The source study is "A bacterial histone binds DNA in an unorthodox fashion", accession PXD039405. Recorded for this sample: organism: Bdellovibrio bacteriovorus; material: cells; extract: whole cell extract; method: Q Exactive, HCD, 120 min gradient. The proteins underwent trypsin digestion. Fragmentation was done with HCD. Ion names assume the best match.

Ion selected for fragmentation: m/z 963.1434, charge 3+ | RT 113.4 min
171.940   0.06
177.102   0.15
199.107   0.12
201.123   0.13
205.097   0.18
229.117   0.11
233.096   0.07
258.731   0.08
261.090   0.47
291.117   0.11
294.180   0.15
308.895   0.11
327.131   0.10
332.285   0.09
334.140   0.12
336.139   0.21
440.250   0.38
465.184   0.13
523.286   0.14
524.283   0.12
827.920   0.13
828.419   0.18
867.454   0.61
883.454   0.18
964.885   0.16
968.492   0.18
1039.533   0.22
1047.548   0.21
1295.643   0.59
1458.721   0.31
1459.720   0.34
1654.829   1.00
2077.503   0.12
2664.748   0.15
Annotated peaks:
y7 867.454
y8 968.492
y9 1039.533
y13 1295.643
y14 1458.721
y16 1654.829
y16^2 827.920
y20^2 1047.548
b2 205.097
b3 336.139
b4 465.184
a2 177.102
int. TP 199.107
int. EV-CO 201.123
int. EV 229.117
int. ME-CO 233.096
int. ME 261.090
int. PTLQ 440.250
y16^2 13C 828.419
y14 13C 1459.720
Call: GFMEVETPTLQPVYGGAAATPFTTHHK
Posterior probability: 90%
Lower-ranked matches: -
Modifications: none
Precursor error: +2.5 ppm
Bond coverage: 10 of 26
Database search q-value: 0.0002
Organism: Bdellovibrio bacteriovorus
Measured neutral mass: 2886.408 Da
Order not fixed by the main ion series: G1-F2, V5-T7, P8-Q11, P12-V13, G15-A18, P21-K27